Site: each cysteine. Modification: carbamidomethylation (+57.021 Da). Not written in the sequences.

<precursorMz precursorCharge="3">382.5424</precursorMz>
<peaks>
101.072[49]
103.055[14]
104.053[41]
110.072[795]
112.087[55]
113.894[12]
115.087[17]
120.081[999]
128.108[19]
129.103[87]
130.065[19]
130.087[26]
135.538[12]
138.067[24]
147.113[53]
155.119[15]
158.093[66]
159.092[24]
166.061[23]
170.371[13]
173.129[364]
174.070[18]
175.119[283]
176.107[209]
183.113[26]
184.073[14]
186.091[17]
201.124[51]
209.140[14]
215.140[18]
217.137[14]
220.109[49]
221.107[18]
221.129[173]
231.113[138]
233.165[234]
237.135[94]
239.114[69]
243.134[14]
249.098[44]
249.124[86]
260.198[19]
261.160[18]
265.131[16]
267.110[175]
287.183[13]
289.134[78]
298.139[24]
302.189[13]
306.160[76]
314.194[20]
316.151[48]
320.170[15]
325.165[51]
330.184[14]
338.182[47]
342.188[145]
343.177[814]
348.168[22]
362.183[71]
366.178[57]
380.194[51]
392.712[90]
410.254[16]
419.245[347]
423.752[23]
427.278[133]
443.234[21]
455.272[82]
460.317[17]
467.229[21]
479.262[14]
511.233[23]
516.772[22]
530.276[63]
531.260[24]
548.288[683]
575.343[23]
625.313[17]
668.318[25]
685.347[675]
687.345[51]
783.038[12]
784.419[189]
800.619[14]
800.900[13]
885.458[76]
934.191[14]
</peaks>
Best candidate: LFTVHELMR
Confidence in the match: 99%
Modified residues: none
Bond coverage: 8 of 8
Source protein: 26S proteasome non-ATPase regulatory subunit 12 (rpn-5, Q7SH78)
Taxon: Neurospora crassa
Measured neutral mass: 1144.605 Da
Residues whose order the peaks leave open: none
Peak assignments:
175.119  y1
306.160  y2
419.245  y3
548.288  y4
685.347  y5
343.177  y5++
784.419  y6
392.712  y6++
885.458  y7
443.234  y7++
516.772  y8++
261.160  b2
158.093  y1-NH3
289.134  y2-NH3
530.276  y4-H2O
531.260  y4-NH3
668.318  y5-NH3
233.165  a2
173.129  internal TV-CO
183.113  internal TV-H2O
201.124  internal TV
209.140  internal VH-CO
215.140  internal EL-CO
221.129  internal FT-CO
231.113  internal FT-H2O
237.135  internal VH
239.114  internal HE-CO
243.134  internal EL
249.098  internal HE-H2O
249.124  internal FT
267.110  internal HE
320.170  internal TVH-H2O
338.182  internal TVH
348.168  internal VHE-H2O
362.183  internal HEL-H2O
366.178  internal VHE
380.194  internal HEL
467.229  internal TVHE
479.262  internal VHEL
511.233  internal HELM
104.053  M immonium
110.072  H immonium
112.087  R-NH3 immonium
120.081  F immonium

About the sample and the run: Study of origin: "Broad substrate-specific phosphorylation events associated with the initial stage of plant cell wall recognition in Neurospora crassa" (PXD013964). The sample derives from Neurospora crassa. Sample details: strain: FGSC 2489; genotype: wild type; medium: Vogel's salts, pre-grown on 2% sucrose; treatment: D-xylose; dose: 2 mM; time: 2 minute. Digestion of the proteins employed trypsin. Run on Q Exactive.